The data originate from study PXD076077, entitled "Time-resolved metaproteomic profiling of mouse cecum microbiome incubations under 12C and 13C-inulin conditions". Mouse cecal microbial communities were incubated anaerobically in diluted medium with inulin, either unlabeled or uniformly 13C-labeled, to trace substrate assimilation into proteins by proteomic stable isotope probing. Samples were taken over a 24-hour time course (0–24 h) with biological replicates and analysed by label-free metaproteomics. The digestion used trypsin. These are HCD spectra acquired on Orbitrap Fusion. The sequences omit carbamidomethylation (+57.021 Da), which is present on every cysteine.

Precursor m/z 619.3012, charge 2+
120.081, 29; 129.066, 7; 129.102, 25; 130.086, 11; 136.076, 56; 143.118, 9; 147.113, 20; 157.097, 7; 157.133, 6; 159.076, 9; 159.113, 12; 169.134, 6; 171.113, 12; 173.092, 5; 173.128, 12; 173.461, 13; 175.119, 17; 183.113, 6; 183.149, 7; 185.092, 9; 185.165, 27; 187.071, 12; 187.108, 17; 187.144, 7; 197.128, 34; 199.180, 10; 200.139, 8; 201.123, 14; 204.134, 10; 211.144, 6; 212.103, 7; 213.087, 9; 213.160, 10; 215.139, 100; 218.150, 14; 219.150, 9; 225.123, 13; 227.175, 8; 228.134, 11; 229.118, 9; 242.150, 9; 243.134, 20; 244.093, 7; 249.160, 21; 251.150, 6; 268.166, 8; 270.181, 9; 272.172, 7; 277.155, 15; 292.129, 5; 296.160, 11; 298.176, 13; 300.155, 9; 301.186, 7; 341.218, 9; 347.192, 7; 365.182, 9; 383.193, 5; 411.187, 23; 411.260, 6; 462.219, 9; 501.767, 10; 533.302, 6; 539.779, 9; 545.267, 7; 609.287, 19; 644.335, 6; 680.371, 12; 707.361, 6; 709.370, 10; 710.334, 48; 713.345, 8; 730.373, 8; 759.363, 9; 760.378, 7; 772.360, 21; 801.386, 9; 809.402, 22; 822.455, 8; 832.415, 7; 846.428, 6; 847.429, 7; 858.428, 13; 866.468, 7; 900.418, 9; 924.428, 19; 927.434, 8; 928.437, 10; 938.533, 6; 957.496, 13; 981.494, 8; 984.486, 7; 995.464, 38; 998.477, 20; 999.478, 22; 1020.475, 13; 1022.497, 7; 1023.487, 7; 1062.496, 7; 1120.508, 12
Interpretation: EIADVTFDEAK (99%)
Formula: C54H84N12O21
Monoisotopic mass: 1236.5874 Da
Error: +0.4 ppm
Order not shown by the fragments: E1-I2
What each peak is:
* 215.139 = a2
* 710.334 = y6
* 995.464 = y9
* 120.081 = Imm-F
* 129.102 = y1-H2O
* 411.187 = b4-H2O
* 809.402 = y7
* 243.134 = b2
* 147.113 = y1
* 924.428 = y8
* 609.287 = y5
* 201.123 = y2-NH3
* 218.150 = y2
* 225.123 = b2-H2O
* 130.086 = y1-NH3
* 296.160 = b3-H2O
* 300.155 = IAD internal
* 462.219 = y4
* 200.139 = y2-H2O
* 347.192 = y3